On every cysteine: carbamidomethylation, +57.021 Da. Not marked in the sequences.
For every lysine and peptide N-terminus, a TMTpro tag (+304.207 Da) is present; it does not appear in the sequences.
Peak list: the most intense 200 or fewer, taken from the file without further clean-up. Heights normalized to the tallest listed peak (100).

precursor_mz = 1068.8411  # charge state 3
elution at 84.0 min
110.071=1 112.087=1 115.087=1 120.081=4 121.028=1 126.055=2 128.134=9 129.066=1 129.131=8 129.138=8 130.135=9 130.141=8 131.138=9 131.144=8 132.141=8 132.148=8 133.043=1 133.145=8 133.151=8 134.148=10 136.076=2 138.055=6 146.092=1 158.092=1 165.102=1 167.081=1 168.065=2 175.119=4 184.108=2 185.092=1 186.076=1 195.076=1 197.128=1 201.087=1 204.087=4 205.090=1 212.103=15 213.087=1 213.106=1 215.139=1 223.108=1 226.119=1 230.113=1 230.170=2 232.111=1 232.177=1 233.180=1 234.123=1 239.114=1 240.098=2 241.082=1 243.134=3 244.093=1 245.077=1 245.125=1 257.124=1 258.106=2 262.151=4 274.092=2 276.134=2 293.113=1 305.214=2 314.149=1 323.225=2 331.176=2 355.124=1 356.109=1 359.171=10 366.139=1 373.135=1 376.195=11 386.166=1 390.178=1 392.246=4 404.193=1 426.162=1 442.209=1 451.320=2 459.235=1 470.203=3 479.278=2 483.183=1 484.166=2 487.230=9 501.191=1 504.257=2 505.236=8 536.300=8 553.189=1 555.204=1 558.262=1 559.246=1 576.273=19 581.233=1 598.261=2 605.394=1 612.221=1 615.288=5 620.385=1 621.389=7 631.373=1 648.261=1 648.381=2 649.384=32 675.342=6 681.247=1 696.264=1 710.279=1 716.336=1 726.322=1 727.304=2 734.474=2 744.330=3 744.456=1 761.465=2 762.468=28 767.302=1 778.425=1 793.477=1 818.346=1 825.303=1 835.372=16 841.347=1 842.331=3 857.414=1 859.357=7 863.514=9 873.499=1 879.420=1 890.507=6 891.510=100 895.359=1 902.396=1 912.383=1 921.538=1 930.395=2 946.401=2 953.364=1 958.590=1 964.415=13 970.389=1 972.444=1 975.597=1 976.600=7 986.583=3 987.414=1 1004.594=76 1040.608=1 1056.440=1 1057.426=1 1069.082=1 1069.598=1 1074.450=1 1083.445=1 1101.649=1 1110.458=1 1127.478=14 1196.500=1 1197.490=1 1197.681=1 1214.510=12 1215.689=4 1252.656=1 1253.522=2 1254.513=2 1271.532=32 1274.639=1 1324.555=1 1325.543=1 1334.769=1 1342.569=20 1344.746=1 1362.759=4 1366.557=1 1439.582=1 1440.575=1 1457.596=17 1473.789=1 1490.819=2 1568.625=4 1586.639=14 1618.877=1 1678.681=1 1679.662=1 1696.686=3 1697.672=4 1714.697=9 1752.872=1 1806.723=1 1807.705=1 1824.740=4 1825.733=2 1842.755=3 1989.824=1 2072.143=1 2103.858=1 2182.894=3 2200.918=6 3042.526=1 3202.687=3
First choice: SSGILEIPNFQQEDAGSYECVAENSR (99%)
Modifications: only the fixed ones
Chemical formula: C129[13C]7H211N35[15N]2O50S
Calculated mass: 3203.5002 Da
Error: +0.4 ppm
Intensity explained: 87%
Protein match: Contactin-4 (Cntn4, Q62845)
Measured neutral mass: 3203.501 Da
Residues whose order the peaks leave open: none
Explained peaks: 175.119 = y(1) | 262.151 = y(2) | 376.195 = y(3) | 505.236 = y(4) | 576.273 = y(5) | 675.342 = y(6) | 835.372 = y(7) | 964.415 = y(8) | 1127.478 = y(9) | 1214.510 = y(10) | 1271.532 = y(11) | 1342.569 = y(12) | 1457.596 = y(13) | 1586.639 = y(14) | 1714.697 = y(15) | 1842.755 = y(16) | 1989.824 = y(17) | 2103.858 = y(18) | 2200.918 = y(19) | 392.246 = b(1) | 479.278 = b(2) | 536.300 = b(3) | 649.384 = b(4) | 762.468 = b(5) | 891.510 = b(6) | 1004.594 = b(7) | 1101.649 = b(8) | 1215.689 = b(9) | 1362.759 = b(10) | 1490.819 = b(11) | 1618.877 = b(12) | 158.092 = y(1)-NH3 | 245.125 = y(2)-NH3 | 359.171 = y(3)-NH3 | 487.230 = y(4)-H2O | 558.262 = y(5)-H2O | 559.246 = y(5)-NH3 | 818.346 = y(7)-NH3 | 946.401 = y(8)-H2O | 1110.458 = y(9)-NH3 | 1196.500 = y(10)-H2O | 1197.490 = y(10)-NH3 | 1253.522 = y(11)-H2O | 1324.555 = y(12)-H2O | 1325.543 = y(12)-NH3 | 1439.582 = y(13)-H2O | 1440.575 = y(13)-NH3 | 1568.625 = y(14)-H2O | 1696.686 = y(15)-H2O | 1697.672 = y(15)-NH3 | 1824.740 = y(16)-H2O | 2182.894 = y(19)-H2O | 631.373 = b(4)-H2O | 744.456 = b(5)-H2O | 873.499 = b(6)-H2O | 986.583 = b(7)-H2O | 1197.681 = b(9)-H2O | 1344.746 = b(10)-H2O | 1473.789 = b(11)-NH3 | 621.389 = a(4) | 734.474 = a(5) | 863.514 = a(6) | 976.600 = a(7) | 1334.769 = a(10) | 129.066 = internal AG | 184.108 = internal PN-CO | 201.087 = internal AE | 212.103 = internal PN | 215.139 = internal LE-CO | 230.113 = internal QE-CO | 240.098 = internal QE-H2O | 243.134 = internal LE | 244.093 = internal EN | 245.077 = internal ED | 257.124 = internal QQ | 258.106 = internal QE | 276.134 = internal FQ | 293.113 = internal YE | 355.124 = internal QED-H2O | 373.135 = internal QED | 386.166 = internal QQE | 390.178 = internal NFQ | 404.193 = internal FQQ | 501.191 = internal QQED | 615.288 = internal PNFQQ | 744.330 = internal PNFQQE | 112.087 = Imm-R-NH3 | 120.081 = Imm-F | 133.043 = Imm-C(cam) | 136.076 = Imm-Y | 305.214 = intact tag | 128.134 = tag reporter | 129.131 = tag reporter | 129.138 = tag reporter | 130.135 = tag reporter | 130.141 = tag reporter | 131.138 = tag reporter | 131.144 = tag reporter | 132.141 = tag reporter | 132.148 = tag reporter | 133.145 = tag reporter | 133.151 = tag reporter | 134.148 = tag reporter | 213.106 = internal PN M+1 | 1825.733 = y(16)-H2O M+1

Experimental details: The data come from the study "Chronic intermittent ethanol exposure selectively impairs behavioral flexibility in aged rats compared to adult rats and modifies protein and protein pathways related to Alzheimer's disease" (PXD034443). The material is from Rattus norvegicus. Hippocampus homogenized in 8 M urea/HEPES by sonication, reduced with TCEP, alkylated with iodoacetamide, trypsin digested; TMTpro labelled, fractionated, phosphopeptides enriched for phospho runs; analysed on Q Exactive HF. Experimental condition: material: hippocampus; time: aged (70 weeks old at start); tmt mix: ethanol gavage and water gavage rats; fraction: 19. Enzyme used for proteolysis: trypsin. For these measurements the instrument was Q Exactive HF.